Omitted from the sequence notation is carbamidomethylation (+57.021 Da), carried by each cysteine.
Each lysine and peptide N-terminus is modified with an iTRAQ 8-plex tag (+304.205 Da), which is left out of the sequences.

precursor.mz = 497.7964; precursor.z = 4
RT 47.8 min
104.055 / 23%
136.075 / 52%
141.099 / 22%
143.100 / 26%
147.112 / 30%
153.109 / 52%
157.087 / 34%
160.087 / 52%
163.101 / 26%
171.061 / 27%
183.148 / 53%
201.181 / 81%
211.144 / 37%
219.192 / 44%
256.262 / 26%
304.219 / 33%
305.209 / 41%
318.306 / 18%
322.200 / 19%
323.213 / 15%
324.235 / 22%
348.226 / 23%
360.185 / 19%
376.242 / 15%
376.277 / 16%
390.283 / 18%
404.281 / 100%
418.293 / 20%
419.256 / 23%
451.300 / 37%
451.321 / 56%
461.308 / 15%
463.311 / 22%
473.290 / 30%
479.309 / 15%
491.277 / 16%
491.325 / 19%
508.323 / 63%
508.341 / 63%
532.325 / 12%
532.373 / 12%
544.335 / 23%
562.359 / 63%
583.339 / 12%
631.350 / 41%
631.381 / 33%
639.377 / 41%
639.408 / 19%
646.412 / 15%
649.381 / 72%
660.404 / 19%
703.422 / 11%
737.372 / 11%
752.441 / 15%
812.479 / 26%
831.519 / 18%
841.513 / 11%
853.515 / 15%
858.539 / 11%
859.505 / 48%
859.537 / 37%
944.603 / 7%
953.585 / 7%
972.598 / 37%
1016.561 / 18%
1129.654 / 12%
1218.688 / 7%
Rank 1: VSASPLLYTLMGK
Confidence: very strong
Chemical formula: C77[13C]14H154N20[15N]2O24S
Precursor error: -3.6 ppm
Bond coverage: 9 of 12
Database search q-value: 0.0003
Protein: Transferrin receptor protein 1 (Tfrc, Q62351)
Protein positions: 499-511
Neutral mass: 1987.156 Da
Stretches of unproven order: S2-A3, P5-L6, T9-L10
Fragment assignments: y1 +K = 451.321, y2 +G = 508.341, y3 +M = 639.377, y5 +TL = 853.515, y6 +Y = 1016.561, y7 +L = 1129.654, b1 +V = 404.281, b3 +SA = 562.359, b4 +S = 649.381, b6 +PL = 859.505, b7 +L = 972.598, b3-H2O = 544.335, b4-H2O = 631.381, b6-H2O = 841.513, b9-H2O = 1218.688, a2 = 463.311, a6 = 831.519, a7 = 944.603, immonium M = 104.055, immonium Y = 136.075, cleaved tag = 305.209

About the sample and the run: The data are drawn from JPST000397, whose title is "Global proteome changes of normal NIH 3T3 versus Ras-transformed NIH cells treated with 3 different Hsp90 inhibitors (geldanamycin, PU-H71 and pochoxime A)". Derived from Mus musculus. Sample details: material: cultured fibroblast cells; time: 24 h treatment; medium: DMEM with 10% fetal bovine serum; mixed in run: normal NIH-3T3 and Ras-transformed NIH-3T3 cells treated with vehicle (DMSO), geldanamycin, PU-H71 or pochoxime A. Enzyme: trypsin. Note that the instrument was TripleTOF 5600.